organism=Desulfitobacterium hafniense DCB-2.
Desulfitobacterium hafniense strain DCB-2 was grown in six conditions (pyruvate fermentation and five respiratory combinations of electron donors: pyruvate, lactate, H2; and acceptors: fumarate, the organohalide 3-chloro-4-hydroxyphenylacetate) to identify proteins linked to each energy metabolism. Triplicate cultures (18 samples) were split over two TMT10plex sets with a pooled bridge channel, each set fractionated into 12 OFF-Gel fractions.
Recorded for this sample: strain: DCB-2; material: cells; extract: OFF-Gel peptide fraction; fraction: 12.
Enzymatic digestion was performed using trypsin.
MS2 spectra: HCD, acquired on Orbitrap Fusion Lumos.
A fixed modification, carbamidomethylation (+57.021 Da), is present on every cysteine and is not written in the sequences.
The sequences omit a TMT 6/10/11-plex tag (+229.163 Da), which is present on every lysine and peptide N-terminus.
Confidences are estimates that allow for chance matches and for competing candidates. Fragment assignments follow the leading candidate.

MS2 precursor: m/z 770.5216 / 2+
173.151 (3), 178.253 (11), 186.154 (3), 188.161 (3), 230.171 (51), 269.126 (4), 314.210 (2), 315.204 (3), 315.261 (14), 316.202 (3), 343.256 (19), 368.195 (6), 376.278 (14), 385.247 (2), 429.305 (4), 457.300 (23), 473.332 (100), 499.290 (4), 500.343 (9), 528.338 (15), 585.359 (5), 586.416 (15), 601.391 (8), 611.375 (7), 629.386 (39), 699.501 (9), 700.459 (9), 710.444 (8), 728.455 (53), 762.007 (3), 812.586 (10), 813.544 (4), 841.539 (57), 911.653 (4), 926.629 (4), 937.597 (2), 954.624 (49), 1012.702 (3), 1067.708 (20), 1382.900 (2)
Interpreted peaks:
  376.278 y1
  473.332 y2
  586.416 y3
  699.501 y4
  812.586 y5
  911.653 y6
  1012.702 y7
  343.256 b1
  457.300 b2
  528.338 b3
  629.386 b4
  728.455 b5
  841.539 b6
  954.624 b7
  1067.708 b8
  611.375 b4-18
  710.444 b5-18
  937.597 b7-17
  315.261 a1
  429.305 a2
  500.343 a3
  601.391 a4
  700.459 a5
  813.544 a6
  926.629 a7
  762.007 prec-17^2
  314.210 int. TVI
  385.247 int. ATVI
  230.171 intact tag
Rank 1: LNATVILLPK (0.99)
Modifications: only the fixed ones | Molecular formula: C67[13C]8H132N14[15N]2O17 | Theoretical neutral mass: 1539.0165 Da | Precursor mass error: +7.9 ppm | Share of listed intensity explained: 92% | Protein match: Putative cell wall binding repeat 2-containing protein (Dhaf_4506, B8FWK9) | Position in protein: 554-563 | Protein's organism: Desulfitobacterium hafniense | Residues whose order the peaks leave open: none